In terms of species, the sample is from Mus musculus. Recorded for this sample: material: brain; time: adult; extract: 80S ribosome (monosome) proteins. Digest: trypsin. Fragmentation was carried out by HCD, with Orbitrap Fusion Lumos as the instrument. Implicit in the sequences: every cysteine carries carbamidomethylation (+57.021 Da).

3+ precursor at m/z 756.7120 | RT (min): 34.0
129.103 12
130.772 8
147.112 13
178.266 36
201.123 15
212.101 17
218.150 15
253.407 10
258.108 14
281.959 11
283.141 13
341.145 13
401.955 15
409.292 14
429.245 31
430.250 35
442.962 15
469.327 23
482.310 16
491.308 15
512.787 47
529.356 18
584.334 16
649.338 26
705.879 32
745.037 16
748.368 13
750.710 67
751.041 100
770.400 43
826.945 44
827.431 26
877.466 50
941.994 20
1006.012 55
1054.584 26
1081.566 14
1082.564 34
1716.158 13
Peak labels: 751.04 precursor-NH3+++ | 750.71 precursor-H2O+++ | 1006.01 y19++ | 877.47 y16++ | 512.79 y9++ | 826.95 y15++ | 770.40 y14++ | 705.88 y13++ | 649.34 y12++ | 941.99 y17++ | 201.12 int. LS | 258.11 b2
Possible sequences:
1. QEGAETLELSADGRPVTTHTR (90%)
Mods: none | Theoretical neutral mass: 2267.1142 Da | Precursor mass error: -0.0 ppm | Cleavages seen: 8 of 20 | Species: Mus musculus